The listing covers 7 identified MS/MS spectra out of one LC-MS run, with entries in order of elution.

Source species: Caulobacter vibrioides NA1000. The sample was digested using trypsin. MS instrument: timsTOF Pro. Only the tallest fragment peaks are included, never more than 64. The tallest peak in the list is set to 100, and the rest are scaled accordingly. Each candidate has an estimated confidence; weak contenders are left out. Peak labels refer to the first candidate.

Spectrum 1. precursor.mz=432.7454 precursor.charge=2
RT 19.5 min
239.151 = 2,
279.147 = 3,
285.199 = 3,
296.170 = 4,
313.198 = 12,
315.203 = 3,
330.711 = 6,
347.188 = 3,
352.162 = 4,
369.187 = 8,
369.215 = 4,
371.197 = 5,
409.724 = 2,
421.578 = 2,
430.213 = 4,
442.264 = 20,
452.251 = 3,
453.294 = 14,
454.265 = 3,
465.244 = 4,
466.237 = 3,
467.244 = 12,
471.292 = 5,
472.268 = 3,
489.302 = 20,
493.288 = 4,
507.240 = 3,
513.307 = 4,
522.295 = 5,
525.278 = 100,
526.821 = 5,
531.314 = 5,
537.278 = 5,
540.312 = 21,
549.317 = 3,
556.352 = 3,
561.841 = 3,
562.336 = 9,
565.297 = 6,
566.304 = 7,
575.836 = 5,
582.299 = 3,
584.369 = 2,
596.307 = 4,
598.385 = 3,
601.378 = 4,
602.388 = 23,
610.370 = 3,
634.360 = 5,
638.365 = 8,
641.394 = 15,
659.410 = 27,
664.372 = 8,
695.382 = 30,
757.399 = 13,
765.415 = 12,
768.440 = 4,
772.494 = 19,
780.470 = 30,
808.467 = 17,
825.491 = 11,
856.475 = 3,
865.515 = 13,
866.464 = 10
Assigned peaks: {"y4": 466.237, "y5": 565.297, "y6": 664.372, "y7": 765.415}
Plausible peptides:
1) VTVVSTMK | highly likely
Monoisotopic mass: 863.4786 Da | Backbone bonds with an ion: 4 of 7 | Measured neutral mass: 863.476 Da

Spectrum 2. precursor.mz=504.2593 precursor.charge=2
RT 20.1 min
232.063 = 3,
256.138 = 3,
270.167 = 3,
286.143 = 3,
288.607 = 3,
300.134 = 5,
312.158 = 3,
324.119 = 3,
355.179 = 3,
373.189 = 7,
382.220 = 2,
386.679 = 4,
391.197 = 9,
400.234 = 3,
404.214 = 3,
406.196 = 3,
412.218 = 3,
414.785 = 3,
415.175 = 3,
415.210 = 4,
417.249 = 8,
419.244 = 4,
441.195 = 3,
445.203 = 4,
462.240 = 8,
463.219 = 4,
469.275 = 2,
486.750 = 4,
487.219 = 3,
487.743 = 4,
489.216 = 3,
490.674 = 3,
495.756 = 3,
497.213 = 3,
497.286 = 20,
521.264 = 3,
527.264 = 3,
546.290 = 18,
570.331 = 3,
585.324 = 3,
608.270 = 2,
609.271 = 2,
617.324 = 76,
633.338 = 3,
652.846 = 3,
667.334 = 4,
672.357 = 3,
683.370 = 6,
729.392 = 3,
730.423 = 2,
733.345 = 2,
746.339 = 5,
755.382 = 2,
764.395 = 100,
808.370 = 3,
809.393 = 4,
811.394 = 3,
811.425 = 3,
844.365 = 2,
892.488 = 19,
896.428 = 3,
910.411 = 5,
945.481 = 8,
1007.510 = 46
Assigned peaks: {"y3": 417.249, "y4": 546.290, "y5": 617.324, "y6": 764.395, "y7": 892.488, "b3": 391.197, "b4": 462.240, "b3-H2O": 373.189, "b4-NH3": 445.203, "precursor-NH3(2+)": 495.756}
Plausible peptides:
1) DKFAELER | almost certain
Monoisotopic mass: 1006.5084 Da | Backbone bonds with an ion: 5 of 7 | Measured neutral mass: 1006.504 Da

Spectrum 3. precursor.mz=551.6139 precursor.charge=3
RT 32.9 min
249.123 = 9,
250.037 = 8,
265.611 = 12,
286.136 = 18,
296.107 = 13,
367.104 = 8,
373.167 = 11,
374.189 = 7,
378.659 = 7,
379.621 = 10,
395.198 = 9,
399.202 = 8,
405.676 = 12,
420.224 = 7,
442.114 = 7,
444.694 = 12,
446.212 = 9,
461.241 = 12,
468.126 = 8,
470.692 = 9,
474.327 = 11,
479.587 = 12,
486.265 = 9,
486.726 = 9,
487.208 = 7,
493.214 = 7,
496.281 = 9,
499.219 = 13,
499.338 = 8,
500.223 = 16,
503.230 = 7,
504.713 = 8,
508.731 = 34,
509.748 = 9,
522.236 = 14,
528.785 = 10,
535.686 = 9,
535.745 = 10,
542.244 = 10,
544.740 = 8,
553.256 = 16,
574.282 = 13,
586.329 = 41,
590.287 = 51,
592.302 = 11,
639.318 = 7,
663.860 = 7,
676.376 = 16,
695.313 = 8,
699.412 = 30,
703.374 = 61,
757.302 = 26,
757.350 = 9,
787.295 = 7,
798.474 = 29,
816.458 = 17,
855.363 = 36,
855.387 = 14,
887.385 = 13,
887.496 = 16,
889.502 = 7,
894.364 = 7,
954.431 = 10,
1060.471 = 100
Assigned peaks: {"y6": 586.329, "y7": 699.412, "y8": 798.474, "b7(2+)": 378.659, "b8": 855.363, "b9": 954.431}
Plausible peptides:
1) AM(ox)GHEDVVVLDGGLPK | highly likely
Monoisotopic mass: 1651.8240 Da | Backbone bonds with an ion: 4 of 15 | Measured neutral mass: 1651.820 Da

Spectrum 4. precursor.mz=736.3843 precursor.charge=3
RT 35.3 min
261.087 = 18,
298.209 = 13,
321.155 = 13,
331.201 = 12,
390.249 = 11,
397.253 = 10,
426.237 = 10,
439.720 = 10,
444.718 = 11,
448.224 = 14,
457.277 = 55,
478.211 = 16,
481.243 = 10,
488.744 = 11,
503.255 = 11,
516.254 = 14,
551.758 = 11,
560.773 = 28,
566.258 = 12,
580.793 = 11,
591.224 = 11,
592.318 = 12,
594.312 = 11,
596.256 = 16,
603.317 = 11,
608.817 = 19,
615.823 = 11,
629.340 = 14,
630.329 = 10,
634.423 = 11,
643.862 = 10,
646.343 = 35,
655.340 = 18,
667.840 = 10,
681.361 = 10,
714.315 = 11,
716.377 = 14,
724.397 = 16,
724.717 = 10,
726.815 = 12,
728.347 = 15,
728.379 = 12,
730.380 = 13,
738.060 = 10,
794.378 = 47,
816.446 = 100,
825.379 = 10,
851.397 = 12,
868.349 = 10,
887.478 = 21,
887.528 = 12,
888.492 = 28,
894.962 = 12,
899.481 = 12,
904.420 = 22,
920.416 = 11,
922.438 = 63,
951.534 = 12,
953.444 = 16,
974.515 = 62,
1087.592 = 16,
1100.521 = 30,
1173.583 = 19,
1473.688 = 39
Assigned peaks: {"y5": 646.343, "y7": 816.446, "y8": 887.478, "y9": 974.515, "y10": 1087.592, "b8": 794.378, "b9": 922.438, "b11(2+)": 560.773, "b9-H2O": 904.420, "precursor-H2O(3+)": 730.380, "VTQP internal": 426.237}
Plausible peptides:
1) AAENAHVTQPTLSAGIQELEK | highly likely
Monoisotopic mass: 2206.1230 Da | Backbone bonds with an ion: 7 of 20 | Measured neutral mass: 2206.131 Da

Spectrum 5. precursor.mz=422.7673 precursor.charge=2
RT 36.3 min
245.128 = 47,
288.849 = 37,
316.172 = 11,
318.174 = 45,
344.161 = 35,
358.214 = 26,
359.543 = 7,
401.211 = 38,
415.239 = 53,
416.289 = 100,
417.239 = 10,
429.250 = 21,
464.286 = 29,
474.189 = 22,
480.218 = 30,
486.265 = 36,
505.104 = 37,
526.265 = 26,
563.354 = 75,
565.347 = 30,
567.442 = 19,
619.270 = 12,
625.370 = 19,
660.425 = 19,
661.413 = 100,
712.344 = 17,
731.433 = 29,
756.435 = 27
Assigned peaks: {"y4": 416.289, "y5": 563.354, "y7": 731.433, "b4": 429.250, "PFL internal": 358.214}
Plausible peptides:
1) IAPFLGVK | highly likely
Monoisotopic mass: 843.5218 Da | Backbone bonds with an ion: 3 of 7 | Measured neutral mass: 843.520 Da

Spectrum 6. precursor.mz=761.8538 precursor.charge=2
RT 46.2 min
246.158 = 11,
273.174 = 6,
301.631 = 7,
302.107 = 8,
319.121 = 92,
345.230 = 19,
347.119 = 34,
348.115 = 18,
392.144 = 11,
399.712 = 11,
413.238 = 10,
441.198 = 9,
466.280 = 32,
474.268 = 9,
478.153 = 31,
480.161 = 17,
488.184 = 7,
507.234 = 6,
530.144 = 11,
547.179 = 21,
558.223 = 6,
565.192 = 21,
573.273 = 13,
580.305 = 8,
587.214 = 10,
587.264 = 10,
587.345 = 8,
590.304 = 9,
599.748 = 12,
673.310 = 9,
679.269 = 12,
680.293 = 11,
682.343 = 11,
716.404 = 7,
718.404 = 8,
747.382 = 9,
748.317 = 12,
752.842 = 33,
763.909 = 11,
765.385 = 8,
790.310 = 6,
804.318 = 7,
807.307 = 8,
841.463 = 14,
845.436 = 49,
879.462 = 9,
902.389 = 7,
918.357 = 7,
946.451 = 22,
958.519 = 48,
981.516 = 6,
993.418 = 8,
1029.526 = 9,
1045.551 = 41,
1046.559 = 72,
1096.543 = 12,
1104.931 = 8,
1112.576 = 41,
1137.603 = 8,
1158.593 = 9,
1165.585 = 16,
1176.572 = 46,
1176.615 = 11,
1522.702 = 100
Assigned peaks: {"y2": 246.158, "y3": 345.230, "y4": 474.268, "y5": 587.345, "y6": 716.404, "y7": 845.436, "y8": 958.519, "y9": 1045.551, "y10": 1176.572, "b2": 347.119, "b3": 478.153, "b4": 565.192, "b6": 807.307, "y10-H2O": 1158.593, "b4-H2O": 547.179, "b7-H2O": 918.357, "a2": 319.121, "precursor-H2O(2+)": 752.842, "precursor": 1522.702, "LEVA internal": 413.238}
Plausible peptides:
1) C(cam)WMSIEELEVAR | almost certain
Monoisotopic mass: 1521.6956 Da | Backbone bonds with an ion: 9 of 11 | Measured neutral mass: 1521.693 Da

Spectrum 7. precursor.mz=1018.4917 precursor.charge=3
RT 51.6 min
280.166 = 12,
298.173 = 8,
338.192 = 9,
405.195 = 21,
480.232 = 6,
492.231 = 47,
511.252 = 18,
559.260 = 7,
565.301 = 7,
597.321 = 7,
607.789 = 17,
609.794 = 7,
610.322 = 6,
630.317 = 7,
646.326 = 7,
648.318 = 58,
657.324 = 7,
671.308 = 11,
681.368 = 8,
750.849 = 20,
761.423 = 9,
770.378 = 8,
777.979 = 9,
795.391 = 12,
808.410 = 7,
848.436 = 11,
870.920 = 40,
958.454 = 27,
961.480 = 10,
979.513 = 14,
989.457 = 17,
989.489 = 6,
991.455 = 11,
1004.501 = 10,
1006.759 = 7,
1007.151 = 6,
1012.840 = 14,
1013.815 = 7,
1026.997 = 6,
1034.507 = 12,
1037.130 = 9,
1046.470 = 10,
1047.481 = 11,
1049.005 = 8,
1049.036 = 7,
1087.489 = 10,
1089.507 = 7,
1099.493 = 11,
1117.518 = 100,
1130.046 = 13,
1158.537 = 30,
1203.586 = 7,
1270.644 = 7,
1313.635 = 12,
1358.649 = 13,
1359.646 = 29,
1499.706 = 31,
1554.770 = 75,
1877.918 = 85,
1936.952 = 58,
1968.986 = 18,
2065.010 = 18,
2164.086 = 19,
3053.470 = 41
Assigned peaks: {"y3": 405.195, "y4": 492.231, "y6": 648.318, "y7": 795.391, "y8": 958.454, "y9": 1087.489, "y10": 1158.537, "y12": 1358.649, "y14": 1554.770, "y16(2+)": 870.920, "y18": 1936.952, "y19(2+)": 1004.501, "y20": 2065.010, "y21": 2164.086, "b6": 646.326, "b9": 989.457, "b10": 1046.470, "b11": 1117.518, "b13": 1313.635, "b15": 1499.706, "y6-H2O": 630.317, "y12-NH3(2+)": 671.308, "b11-H2O": 1099.493, "b19-H2O": 1877.918, "precursor": 3053.470, "PVTVAE internal": 597.321, "b10 M+1": 1047.481}
Plausible peptides:
1) ATFQPTDEVGAPVGEPVTVAEYFGVSEEK | almost certain
Monoisotopic mass: 3052.4553 Da | Backbone bonds with an ion: 15 of 28 | Measured neutral mass: 3052.453 Da